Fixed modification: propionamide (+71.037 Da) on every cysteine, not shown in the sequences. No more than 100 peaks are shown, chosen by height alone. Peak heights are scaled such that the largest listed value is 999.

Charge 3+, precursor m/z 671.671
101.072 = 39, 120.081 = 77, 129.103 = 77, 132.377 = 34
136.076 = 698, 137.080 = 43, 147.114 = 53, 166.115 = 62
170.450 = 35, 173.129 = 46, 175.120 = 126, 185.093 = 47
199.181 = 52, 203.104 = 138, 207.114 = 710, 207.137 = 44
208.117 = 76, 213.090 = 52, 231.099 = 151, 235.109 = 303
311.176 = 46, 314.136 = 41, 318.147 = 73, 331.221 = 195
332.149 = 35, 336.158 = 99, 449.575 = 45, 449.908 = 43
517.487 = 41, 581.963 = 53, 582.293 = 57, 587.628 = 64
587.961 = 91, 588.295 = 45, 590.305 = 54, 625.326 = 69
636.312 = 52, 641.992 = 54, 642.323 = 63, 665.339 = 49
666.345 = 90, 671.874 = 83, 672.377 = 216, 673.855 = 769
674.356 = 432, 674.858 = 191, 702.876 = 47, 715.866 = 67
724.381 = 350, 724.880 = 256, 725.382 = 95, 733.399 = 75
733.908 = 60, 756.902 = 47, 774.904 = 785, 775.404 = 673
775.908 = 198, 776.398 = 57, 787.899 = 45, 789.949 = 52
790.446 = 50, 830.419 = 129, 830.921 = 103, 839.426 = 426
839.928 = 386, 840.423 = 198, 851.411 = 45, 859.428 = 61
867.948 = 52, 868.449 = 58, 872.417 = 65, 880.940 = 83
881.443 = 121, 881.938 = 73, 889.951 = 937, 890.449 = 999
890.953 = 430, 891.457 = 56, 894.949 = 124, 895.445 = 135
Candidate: AYTETTPVNFISWGDRR - near certain, 99%
Molecular formula: C90H133N25O28; Calculated mass: 2011.9752 Da; Matched intensity: 82%; Bonds covered: 8 of 16; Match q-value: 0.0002; Protein match: Indolepyruvate oxidoreductase subunit IorA (SAMN02745219_02830, A0A1M6KAT7); Location: 212-228; Measured neutral mass: 2011.991 Da
Peak labels:
y1	175.120
y2	331.221
y2++	166.115
y10++	625.326
y11++	673.855
y12++	724.381
y13++	774.904
y14++	839.426
y15++	889.951
b2	235.109
b3	336.158
y11-NH3++	665.339
y12-NH3++	715.866
y14-H2O++	830.419
y15-H2O++	880.940
y15-NH3++	881.443
b3-H2O	318.147
a2	207.114
TT-H2O internal	185.093
TT internal	203.104
TE-H2O internal	213.090
TE internal	231.099
PVN internal	311.176
TET-H2O internal	314.136
TET internal	332.149
imm. F	120.081
imm. Y	136.076
imm. Y isotope	137.080
a2 isotope	208.117
y11++ isotope	674.356
y11++ 2nd isotope	674.858
y12++ isotope	724.880
y12++ 2nd isotope	725.382
y13++ isotope	775.404
y13++ 2nd isotope	775.908
y14-H2O++ isotope	830.921
y14++ isotope	839.928
y14++ 2nd isotope	840.423
y15-NH3++ isotope	881.938
y15++ isotope	890.449
y15++ 2nd isotope	890.953
y15++ 3rd isotope	891.457

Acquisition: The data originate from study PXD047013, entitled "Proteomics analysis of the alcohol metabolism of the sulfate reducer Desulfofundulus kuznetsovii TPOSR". The origin of the sample is Desulfofundulus sp. TPOSR. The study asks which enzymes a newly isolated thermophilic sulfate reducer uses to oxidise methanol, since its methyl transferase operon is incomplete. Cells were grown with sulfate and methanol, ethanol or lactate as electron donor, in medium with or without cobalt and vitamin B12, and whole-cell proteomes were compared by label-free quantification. Sample details: strain: TPOSR (DSM 110707); genome: GCF_011393055.1; material: cells; treatment: lactate (20 mM) as electron donor; time: mid-exponential phase. Proteins were digested with trypsin. MS/MS on Orbitrap Exploris 480, fragmentation by HCD.